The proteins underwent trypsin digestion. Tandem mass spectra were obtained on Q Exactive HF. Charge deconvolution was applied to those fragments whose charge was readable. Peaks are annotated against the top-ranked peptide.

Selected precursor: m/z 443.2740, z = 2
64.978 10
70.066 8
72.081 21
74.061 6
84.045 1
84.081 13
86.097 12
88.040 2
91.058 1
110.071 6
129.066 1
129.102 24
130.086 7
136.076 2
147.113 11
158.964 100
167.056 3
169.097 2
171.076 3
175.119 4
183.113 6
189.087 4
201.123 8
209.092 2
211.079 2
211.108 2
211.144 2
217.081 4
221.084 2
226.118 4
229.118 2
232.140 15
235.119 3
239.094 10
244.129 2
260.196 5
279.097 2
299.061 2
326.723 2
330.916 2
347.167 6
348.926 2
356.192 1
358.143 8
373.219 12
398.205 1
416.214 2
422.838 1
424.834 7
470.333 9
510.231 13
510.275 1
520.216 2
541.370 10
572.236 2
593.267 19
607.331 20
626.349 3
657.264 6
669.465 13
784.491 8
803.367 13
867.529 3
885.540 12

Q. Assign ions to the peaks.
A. [(147.113, "y1 +K"), (260.196, "y2 +L"), (470.333, "y4 +PL"), (541.370, "y5 +A"), (669.465, "y6 +K"), (784.491, "y7 +D"), (217.081, "b2 +TD"), (416.214, "b4 +KA"), (626.349, "b6 +PL"), (129.102, "y1-18"), (130.086, "y1-17"), (326.723, "y6-17^2+"), (398.205, "b4-18"), (74.061, "a1"), (189.087, "a2"), (885.540, "prec"), (70.066, "imm P"), (84.081, "imm K-17"), (86.097, "imm L/I"), (88.040, "imm D")]

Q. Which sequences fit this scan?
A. TDKAPLLK
Certainty: high, 99%
Lower-ranked matches: nothing close